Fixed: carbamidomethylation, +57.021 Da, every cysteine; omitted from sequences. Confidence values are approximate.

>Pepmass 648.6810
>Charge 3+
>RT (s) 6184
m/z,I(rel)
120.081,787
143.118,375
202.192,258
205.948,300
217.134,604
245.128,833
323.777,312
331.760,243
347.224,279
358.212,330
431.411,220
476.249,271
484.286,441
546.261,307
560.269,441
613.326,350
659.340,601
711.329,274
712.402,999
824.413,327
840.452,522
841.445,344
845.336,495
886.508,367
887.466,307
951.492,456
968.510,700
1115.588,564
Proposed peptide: AVPFISDVFQQVEHISK [99%]
Formula: C90H138N22O26
Monoisotopic mass: 1943.0153 Da
Explained intensity: 72%
Cleavages seen: 8 of 16
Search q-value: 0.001
Source protein: GDNF family receptor alpha-1 (Gfra1, Q62997)
Order not shown by the fragments: A1-V2, P3-V8, I15-K17
Matched peaks:
y3: 347.224
y4: 484.286
y5: 613.326
y6: 712.402
y7: 840.452
y8: 968.510
y9: 1115.588
y15++: 887.466
y8-NH3: 951.492
y8-NH3++: 476.249
a2: 143.118
internal PF-CO: 217.134
internal PF: 245.128
internal PFI: 358.212
internal PFISD: 560.269
internal PFISDV: 659.340
Imm-F: 120.081

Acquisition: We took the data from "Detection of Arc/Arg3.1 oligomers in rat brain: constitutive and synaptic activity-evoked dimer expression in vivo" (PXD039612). Species of origin: Rattus norvegicus. The protein sample was treated with trypsin for digestion. Spectra from Orbitrap Exploris 480, fragmentation method HCD.